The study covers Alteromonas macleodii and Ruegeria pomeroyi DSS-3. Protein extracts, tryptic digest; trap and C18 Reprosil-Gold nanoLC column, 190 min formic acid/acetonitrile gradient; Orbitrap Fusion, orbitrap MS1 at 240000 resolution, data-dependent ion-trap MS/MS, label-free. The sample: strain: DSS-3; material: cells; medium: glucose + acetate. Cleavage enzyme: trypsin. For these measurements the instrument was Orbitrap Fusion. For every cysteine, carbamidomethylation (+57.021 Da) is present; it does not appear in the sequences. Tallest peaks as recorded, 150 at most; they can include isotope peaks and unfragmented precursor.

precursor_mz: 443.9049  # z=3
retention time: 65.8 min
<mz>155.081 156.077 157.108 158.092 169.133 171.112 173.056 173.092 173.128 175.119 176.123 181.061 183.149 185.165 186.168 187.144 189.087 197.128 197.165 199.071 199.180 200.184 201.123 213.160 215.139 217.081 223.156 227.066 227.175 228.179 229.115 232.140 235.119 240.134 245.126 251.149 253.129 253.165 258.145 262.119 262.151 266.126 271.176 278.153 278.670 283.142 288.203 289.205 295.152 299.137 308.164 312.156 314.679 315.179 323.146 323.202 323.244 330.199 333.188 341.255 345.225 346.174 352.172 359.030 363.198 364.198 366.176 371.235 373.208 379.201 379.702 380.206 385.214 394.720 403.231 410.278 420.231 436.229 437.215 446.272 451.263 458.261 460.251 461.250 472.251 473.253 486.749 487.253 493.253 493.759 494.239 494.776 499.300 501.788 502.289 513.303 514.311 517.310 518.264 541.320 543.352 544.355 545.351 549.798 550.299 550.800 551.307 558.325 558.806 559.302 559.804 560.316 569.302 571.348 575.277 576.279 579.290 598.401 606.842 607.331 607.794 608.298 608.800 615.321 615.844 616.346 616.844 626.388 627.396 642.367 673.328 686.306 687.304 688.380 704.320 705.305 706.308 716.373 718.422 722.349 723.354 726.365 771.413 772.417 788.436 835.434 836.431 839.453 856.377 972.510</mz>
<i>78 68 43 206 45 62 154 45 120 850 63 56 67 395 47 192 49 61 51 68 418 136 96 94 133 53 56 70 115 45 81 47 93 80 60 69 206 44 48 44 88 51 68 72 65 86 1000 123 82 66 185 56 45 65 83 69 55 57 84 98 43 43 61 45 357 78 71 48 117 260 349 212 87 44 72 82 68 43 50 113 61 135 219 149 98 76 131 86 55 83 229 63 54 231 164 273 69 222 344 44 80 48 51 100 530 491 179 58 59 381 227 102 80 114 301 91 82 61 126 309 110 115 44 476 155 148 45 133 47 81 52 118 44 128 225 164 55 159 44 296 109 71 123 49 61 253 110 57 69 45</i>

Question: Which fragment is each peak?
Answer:
- 175.119: y1
- 288.203: y2
- 403.231: y3
- 460.251: y4
- 575.277: y5
- 704.320: y6
- 341.255: b3
- 513.303: b5
- 626.388: b6
- 157.108: y1-H2O
- 158.092: y1-NH3
- 271.176: y2-NH3
- 686.306: y6-H2O
- 323.244: b3-H2O
- 176.123: y1+i
- 289.205: y2+i
- 514.311: b5+i
- 576.279: y5+i
- 627.396: b6+i
- 687.304: y6-H2O+i

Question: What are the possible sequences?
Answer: KLVDGIEDGDLR (very strong, 99%)

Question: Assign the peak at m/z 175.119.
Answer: It is y1 at m/z 175.119: the last residue (R), charge 1+.